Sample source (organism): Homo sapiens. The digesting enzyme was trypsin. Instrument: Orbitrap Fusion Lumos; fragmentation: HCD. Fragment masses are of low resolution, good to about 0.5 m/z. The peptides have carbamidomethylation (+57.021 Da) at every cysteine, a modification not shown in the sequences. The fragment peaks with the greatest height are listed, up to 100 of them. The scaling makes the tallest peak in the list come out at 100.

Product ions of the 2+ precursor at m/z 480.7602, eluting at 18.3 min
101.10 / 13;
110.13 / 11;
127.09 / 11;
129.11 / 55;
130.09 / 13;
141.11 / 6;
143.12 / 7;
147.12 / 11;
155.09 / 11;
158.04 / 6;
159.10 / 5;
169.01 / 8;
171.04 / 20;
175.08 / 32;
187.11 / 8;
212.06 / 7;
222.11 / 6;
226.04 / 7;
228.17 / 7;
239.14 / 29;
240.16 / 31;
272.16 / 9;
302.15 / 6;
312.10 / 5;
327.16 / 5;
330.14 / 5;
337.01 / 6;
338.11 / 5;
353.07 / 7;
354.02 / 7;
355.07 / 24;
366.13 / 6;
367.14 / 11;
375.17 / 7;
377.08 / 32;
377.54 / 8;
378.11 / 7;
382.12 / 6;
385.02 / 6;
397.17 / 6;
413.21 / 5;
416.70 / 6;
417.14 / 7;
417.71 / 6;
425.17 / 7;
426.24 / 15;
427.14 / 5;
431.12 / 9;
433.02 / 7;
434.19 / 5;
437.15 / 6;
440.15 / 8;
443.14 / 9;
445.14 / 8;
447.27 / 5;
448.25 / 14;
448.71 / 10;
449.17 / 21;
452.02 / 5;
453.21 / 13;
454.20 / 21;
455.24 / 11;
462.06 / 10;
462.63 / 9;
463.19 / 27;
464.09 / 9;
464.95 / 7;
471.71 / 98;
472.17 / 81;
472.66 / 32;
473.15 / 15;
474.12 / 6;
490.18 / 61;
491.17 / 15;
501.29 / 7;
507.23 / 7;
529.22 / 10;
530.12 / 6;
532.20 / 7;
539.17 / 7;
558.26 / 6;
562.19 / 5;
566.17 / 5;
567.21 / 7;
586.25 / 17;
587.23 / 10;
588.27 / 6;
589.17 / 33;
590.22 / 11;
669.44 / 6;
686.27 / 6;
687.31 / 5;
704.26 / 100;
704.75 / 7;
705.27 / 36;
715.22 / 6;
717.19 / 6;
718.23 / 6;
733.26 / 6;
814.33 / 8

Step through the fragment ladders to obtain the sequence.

Precursor: m/z 480.7602; charge: 2+; neutral mass: 959.506 Da.

Start at 19.018 (water plus a proton) and follow the y series from the C-terminus:
y1 175.08: +156.06 = R
y3 377.08: +202.00 = a mass that would fit A + M, or D + S, or T + T
y4 490.18: +113.10 = L/I
y5 589.17: +98.99 = V
y6 704.26: +115.09 = D
Gap between the last y ion and the whole peptide (MH+): 256.25 = maybe K/Q + K/Q

Result: (256.25 Da)DVL(202.00 Da)R, incomplete where a mass is shown. L = Leu or Ile.

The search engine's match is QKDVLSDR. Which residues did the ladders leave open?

- QK: calculated 256.154, observed 256.25
- SD: calculated 202.059, observed 202.00
The whole peptide comes to 959.504 Da, against 959.506 measured.

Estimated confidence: 0.99
Marked peaks: 704.26 (y6), 471.71 (precursor-H2O++), 490.18 (y4), 589.17 (y5), 175.08 (y1), 377.08 (y3), 240.16 (b2-NH3), 239.14 (b2-H2O), 355.07 (b3-NH3), 454.20 (b4-NH3), 491.17 (y4 isotope), 101.10 (a1), 453.21 (b4-H2O), 590.22 (y5 isotope), 443.14 (a4), 814.33 (y7-H2O), 354.02 (b3-H2O), 567.21 (b5-NH3), 158.04 (y1-NH3), 686.27 (y6-H2O), 566.17 (b5-H2O)